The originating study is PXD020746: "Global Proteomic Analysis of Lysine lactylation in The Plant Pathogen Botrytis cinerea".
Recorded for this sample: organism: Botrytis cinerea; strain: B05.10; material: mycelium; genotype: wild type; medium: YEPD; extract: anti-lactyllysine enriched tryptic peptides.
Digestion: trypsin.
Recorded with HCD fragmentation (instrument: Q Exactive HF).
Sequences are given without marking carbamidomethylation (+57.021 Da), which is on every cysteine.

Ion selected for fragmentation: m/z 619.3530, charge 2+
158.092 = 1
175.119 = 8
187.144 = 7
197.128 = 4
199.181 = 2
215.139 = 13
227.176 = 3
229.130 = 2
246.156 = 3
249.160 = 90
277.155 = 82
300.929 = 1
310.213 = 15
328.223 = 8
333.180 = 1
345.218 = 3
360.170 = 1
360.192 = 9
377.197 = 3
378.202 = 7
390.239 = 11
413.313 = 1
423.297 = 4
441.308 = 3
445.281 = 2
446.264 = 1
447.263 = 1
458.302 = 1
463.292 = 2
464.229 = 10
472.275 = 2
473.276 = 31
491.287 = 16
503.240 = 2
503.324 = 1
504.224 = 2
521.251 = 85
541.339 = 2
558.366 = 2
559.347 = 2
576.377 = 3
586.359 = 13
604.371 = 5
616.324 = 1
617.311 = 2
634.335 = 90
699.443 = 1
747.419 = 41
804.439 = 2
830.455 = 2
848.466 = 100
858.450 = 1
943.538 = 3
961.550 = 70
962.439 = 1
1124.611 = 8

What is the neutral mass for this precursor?
Using (m/z − 1.00728) × 2, the mass is 1236.691 Da.

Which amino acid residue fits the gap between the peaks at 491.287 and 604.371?
A residue mass of 113.084, that of leucine or isoleucine (L/I), matches the observed gap of 113.084.

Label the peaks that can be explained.
| m/z | ion |
|---|---|
| 175.119 | y1 |
| 246.156 | y2 |
| 377.197 | y3 |
| 464.229 | y4 |
| 521.251 | y5 |
| 634.335 | y6 |
| 747.419 | y7 |
| 848.466 | y8 |
| 961.550 | y9 |
| 1124.611 | y10 |
| 277.155 | b2 |
| 390.239 | b3 |
| 491.287 | b4 |
| 604.371 | b5 |
| 158.092 | y1-17 |
| 229.130 | y2-17 |
| 360.170 | y3-17 |
| 503.240 | y5-18 |
| 504.224 | y5-17 |
| 616.324 | y6-18 |
| 617.311 | y6-17 |
| 830.455 | y8-18 |
| 943.538 | y9-18 |
| 472.275 | y9-18^2 |
| 473.276 | b4-18 |
| 586.359 | b5-18 |
| 699.443 | b6-18 |
| 249.160 | a2 |
| 463.292 | a4 |
| 576.377 | a5 |
| 187.144 | internal IT-28 |
| 197.128 | internal IT-18 |
| 199.181 | internal IL-28 |
| 215.139 | internal IT |
| 227.176 | internal IL |
| 310.213 | internal ITI-18 |
| 328.223 | internal ITI |
| 360.192 | internal YIT-18 |
| 378.202 | internal YIT |
| 441.308 | internal ITIL |

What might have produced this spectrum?
LYITILGSMAR (prob. 0.99)